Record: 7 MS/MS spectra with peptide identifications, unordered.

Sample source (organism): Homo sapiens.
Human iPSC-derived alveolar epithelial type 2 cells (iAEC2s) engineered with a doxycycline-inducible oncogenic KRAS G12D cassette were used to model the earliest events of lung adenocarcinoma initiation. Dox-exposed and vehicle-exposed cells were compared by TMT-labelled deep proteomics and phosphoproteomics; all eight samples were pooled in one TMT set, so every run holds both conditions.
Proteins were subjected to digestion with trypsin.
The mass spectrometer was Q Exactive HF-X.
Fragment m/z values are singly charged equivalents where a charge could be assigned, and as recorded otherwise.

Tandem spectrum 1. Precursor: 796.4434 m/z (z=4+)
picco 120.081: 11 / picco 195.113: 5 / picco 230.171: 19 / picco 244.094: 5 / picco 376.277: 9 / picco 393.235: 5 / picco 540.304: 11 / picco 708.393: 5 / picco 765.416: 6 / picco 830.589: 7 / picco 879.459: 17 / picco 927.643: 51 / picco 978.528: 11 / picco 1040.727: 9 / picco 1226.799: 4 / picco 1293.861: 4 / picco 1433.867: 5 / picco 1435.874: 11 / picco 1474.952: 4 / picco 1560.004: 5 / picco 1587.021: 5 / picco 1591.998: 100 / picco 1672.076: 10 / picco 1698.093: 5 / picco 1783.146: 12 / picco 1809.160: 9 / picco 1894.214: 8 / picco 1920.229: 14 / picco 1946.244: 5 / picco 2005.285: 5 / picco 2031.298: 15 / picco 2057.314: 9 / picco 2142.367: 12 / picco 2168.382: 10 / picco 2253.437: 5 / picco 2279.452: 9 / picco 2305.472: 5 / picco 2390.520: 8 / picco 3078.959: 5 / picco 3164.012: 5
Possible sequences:
1. (tmt)-YFPAGNVVNEGFFEENVLPPK(tmt)K(tmt) (confidence 0.90)
Calculated mass: 3181.7421 Da
Precursor error: +0.8 ppm
Share of listed intensity explained: 35%
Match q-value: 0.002
Organism: Homo sapiens
Measured neutral mass: 3181.744 Da
Peak labels: 376.277 y1, 830.589 y3, 927.643 y4, 1040.727 y5, 393.235 b1, 540.304 b2, 708.393 b4, 765.416 b5, 879.459 b6, 978.528 b7, 120.081 imm F, 230.171 intact tag

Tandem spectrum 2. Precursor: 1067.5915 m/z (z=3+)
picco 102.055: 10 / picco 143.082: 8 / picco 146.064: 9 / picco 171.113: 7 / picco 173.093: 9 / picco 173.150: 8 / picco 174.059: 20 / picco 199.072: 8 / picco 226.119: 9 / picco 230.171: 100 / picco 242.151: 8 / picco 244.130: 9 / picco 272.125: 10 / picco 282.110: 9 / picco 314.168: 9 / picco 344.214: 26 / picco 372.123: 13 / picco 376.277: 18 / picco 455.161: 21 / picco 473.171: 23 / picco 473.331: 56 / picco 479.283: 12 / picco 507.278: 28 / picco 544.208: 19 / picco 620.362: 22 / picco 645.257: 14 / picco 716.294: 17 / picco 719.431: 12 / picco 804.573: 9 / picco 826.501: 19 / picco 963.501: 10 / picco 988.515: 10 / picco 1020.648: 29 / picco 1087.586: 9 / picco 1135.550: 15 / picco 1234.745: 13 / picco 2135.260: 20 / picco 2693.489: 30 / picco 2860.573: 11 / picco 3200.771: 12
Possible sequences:
1. (tmt)-NYIVEDGDIIFFK(tmt)FNTPQQPK(tmt) (confidence 0.90)
Calculated mass: 3199.7526 Da
Precursor error: +0.0 ppm
Share of listed intensity explained: 49%
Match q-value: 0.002
Organism: Homo sapiens
Measured neutral mass: 3199.753 Da
Peak labels: 376.277 y1, 473.331 y2, 826.501 y5, 344.214 b1, 507.278 b2, 620.362 b3, 719.431 b4, 963.501 b6, 1135.550 b8, 479.283 a2, 3200.771 prec, 102.055 imm E, 230.171 intact tag

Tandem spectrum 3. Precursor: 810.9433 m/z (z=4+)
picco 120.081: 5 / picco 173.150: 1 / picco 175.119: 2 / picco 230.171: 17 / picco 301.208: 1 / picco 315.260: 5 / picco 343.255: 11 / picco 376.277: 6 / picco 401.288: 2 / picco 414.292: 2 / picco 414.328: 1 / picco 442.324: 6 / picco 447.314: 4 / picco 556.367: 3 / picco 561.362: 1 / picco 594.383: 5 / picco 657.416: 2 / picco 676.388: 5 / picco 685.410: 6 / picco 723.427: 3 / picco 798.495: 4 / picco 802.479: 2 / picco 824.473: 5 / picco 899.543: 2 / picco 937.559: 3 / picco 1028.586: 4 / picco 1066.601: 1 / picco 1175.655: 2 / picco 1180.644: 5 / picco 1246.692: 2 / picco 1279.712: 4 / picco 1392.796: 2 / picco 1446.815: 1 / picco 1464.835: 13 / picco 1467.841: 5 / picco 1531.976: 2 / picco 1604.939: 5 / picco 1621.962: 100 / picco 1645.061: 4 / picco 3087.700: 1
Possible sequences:
1. (tmt)-ALFDFNGNDEEDLPFK(tmt)K(tmt)GDILR (confidence 0.90)
Calculated mass: 3239.7435 Da
Precursor error: +0.2 ppm
Share of listed intensity explained: 16%
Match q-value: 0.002
Organism: Homo sapiens
Measured neutral mass: 3239.744 Da
Peak labels: 175.119 y1, 401.288 y3, 1531.976 y9, 1645.061 y10, 301.208 b1, 414.292 b2, 561.362 b3, 676.388 b4, 120.081 imm F, 230.171 intact tag

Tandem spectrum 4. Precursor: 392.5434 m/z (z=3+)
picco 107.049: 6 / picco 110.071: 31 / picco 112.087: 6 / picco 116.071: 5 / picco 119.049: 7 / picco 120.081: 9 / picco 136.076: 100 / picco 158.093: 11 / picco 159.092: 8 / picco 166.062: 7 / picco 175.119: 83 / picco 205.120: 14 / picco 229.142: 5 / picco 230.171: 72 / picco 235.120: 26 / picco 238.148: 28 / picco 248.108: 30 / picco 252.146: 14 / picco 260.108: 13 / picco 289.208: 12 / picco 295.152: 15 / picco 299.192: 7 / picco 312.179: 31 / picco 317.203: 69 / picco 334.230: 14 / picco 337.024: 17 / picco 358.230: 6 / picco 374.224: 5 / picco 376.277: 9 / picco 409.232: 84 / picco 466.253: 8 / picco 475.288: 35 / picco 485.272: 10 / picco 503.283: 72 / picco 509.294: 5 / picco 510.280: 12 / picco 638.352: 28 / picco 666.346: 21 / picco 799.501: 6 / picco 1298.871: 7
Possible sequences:
1. (tmt)-SWYTPHR (confidence 0.99)
Calculated mass: 1174.6086 Da
Precursor error: -0.2 ppm
Share of listed intensity explained: 78%
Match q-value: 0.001
Organism: Homo sapiens
Measured neutral mass: 1174.608 Da
Peak labels: 175.119 y1, 312.179 y2, 409.232 y3, 205.120 y3²⁺, 510.280 y4, 317.203 b1, 503.283 b2, 666.346 b3, 158.093 y1-NH3, 295.152 y2-NH3, 485.272 b2-H2O, 289.208 a1, 475.288 a2, 638.352 a3, 235.120 int. PH, 110.071 imm H, 112.087 imm R-NH3, 136.076 imm Y, 159.092 imm W, 230.171 intact tag

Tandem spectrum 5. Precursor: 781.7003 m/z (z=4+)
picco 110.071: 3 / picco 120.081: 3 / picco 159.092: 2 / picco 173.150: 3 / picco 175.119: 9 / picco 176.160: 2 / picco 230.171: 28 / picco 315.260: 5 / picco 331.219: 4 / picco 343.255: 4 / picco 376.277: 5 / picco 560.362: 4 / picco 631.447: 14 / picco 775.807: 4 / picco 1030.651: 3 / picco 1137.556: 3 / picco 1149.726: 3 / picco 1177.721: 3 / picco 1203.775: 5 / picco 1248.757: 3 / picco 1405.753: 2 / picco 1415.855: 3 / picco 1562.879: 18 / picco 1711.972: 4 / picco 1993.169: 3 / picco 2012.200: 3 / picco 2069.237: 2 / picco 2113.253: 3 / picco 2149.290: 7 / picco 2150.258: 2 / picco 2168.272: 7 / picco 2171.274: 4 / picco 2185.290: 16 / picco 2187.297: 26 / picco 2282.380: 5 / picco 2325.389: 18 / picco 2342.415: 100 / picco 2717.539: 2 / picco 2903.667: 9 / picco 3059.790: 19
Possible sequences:
1. (tmt)-ILM(ox)ADADGATK(tmt)FPDVEK(tmt)LEK(tmt) (confidence 0.90)
Calculated mass: 3122.7709 Da
Precursor error: +0.4 ppm
Share of listed intensity explained: 17%
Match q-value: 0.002
Organism: Homo sapiens
Measured neutral mass: 3122.772 Da
Peak labels: 376.277 y1, 1203.775 y6, 1415.855 y8, 2149.290 y13, 343.255 b1, 2717.539 y19-CH4SO, 315.260 a1, 120.081 imm F, 230.171 intact tag

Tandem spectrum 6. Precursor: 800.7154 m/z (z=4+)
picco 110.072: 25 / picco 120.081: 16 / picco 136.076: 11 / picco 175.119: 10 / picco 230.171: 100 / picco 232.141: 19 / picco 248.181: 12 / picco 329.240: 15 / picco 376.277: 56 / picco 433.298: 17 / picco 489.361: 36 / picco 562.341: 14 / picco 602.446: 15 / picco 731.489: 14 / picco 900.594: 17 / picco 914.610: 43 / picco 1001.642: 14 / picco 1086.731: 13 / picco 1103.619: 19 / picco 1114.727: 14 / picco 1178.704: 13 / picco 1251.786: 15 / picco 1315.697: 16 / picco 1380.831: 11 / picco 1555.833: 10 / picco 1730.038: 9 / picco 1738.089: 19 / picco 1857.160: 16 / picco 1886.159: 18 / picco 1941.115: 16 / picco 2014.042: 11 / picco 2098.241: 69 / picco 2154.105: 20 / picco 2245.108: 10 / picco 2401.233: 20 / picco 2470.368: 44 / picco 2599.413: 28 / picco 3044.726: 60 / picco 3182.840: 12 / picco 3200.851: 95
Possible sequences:
1. (tmt)-VLK(tmt)DSLHEK(tmt)FPDAGEDELLK(tmt) (confidence 0.99)
Calculated mass: 3198.8312 Da
Precursor error: +0.4 ppm
Share of listed intensity explained: 45%
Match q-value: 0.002
Organism: Homo sapiens
Measured neutral mass: 3198.832 Da
Peak labels: 376.277 y1, 489.361 y2, 602.446 y3, 731.489 y4, 1103.619 y8, 1315.697 y10, 329.240 b1, 914.610 b4, 1001.642 b5, 1114.727 b6, 1251.786 b7, 1380.831 b8, 1738.089 b9, 1086.731 a6, 110.072 imm H, 120.081 imm F, 230.171 intact tag

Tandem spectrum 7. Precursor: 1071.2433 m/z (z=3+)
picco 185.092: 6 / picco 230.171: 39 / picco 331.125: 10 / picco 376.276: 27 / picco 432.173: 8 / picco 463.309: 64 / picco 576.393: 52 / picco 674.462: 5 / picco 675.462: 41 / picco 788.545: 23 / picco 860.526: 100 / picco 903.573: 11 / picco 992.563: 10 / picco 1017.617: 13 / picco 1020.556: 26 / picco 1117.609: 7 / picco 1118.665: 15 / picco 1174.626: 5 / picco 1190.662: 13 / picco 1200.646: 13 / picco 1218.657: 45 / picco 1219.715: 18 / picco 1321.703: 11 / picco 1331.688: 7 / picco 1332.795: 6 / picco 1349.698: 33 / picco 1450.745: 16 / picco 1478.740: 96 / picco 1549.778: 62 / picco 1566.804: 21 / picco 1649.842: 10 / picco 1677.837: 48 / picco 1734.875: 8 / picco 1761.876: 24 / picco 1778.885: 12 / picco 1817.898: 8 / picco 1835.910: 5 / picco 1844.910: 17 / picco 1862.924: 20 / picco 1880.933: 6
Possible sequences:
1. (tmt)-SK(tmt)ADC(cam)PTMEAQTTLTTNDIVISK(tmt) (confidence 0.99)
Calculated mass: 3210.7085 Da
Precursor error: -0.1 ppm
Share of listed intensity explained: 87%
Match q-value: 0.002
Organism: Homo sapiens
Measured neutral mass: 3210.708 Da
Peak labels: 376.276 y1, 463.309 y2, 576.393 y3, 675.462 y4, 788.545 y5, 903.573 y6, 1017.617 y7, 1118.665 y8, 1219.715 y9, 1332.795 y10, 674.462 b2, 860.526 b4, 1020.556 b5, 1117.609 b6, 1218.657 b7, 1349.698 b8, 1478.740 b9, 1549.778 b10, 1677.837 b11, 1778.885 b12, 1200.646 b7-H2O, 1331.688 b8-H2O, 992.563 a5, 1190.662 a7, 1321.703 a8, 1450.745 a9, 1649.842 a11, 331.125 int. TND, 432.173 int. TTND, 230.171 intact tag